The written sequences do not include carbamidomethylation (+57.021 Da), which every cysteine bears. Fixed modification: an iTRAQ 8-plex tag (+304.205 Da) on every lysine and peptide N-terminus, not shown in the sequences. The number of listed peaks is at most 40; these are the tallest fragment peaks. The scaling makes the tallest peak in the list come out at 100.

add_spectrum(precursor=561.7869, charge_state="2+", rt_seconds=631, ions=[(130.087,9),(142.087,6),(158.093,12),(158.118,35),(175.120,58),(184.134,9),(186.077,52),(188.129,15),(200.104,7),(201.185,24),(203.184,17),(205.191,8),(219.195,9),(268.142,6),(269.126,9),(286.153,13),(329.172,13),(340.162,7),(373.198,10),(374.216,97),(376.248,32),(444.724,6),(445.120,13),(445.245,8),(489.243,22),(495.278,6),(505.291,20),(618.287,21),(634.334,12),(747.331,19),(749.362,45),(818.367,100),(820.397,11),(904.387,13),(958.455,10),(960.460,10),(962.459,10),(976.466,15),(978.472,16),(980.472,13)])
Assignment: AEEDAQR (confidence 99%)
Matched intensity: 45%; From protein: Plectin (Plec, P30427); Location: 2539-2545; Measured neutral mass: 1121.559 Da; Residues whose order the peaks leave open: none
Fragment matches: 158.093 [y1-NH3], 175.120 [y1], 200.104 [int(AQ)], 286.153 [y2-NH3], 374.216 [y3], 376.248 [b1], 489.243 [y4], 505.291 [b2], 618.287 [y5], 634.334 [b3], 747.331 [y6], 749.362 [b4], 820.397 [b5]

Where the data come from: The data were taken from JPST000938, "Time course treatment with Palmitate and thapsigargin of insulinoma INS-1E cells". Taxonomy: Rattus rattus. Protease: trypsin. Measured on LTQ Orbitrap Velos (HCD).